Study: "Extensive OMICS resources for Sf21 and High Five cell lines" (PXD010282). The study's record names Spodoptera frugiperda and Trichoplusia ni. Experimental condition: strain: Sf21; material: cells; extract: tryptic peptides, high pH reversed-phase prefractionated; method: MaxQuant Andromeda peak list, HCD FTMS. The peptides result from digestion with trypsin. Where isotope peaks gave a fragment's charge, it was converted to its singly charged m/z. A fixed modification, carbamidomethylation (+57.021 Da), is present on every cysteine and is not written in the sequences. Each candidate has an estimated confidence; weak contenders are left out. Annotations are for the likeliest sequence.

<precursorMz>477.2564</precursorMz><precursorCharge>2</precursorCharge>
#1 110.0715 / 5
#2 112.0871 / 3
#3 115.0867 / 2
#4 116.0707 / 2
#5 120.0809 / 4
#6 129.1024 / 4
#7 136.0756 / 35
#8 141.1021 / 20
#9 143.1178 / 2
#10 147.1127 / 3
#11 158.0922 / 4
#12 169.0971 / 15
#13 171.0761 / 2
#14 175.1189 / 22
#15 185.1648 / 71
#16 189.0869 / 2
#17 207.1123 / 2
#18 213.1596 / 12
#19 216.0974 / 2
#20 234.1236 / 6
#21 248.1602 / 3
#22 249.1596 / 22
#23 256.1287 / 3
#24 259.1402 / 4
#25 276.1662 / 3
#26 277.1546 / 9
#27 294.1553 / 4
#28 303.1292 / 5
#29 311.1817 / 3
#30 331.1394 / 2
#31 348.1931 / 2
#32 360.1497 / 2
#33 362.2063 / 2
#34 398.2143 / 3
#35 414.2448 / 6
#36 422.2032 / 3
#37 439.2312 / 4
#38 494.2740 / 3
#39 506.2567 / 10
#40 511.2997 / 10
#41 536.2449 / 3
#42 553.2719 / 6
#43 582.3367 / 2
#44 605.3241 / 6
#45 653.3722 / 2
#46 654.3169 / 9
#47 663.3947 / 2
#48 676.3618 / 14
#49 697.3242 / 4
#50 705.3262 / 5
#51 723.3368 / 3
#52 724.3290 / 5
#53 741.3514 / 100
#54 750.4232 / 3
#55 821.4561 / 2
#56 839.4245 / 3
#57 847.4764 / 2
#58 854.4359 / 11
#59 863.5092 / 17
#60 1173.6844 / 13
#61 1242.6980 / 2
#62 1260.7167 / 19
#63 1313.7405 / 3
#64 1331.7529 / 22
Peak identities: 112.0871 imm(R-NH3) | 136.0756 imm(Y) | 158.0922 y1-NH3 | 171.0761 internal-ST-H2O | 175.1189 y1 | 185.1648 a2 | 189.0869 internal-ST | 213.1596 b2 | 216.0974 internal-TN | 259.1402 y2-NH3 | 276.1662 y2 | 303.1292 internal-STN | 422.2032 y3-NH3 | 439.2312 y3 | 536.2449 y4-NH3 | 553.2719 y4 | 654.3169 y5 | 723.3368 y6-H2O | 724.3290 y6-NH3 | 741.3514 y6 | 854.4359 y7
Candidates:
1) VISTNYTR (high, 99%)
PTMs: none; Calculated mass: 952.4978 Da; Mass error: +0.5 ppm; Explained intensity: 53%; Backbone bonds with an ion: 7 of 7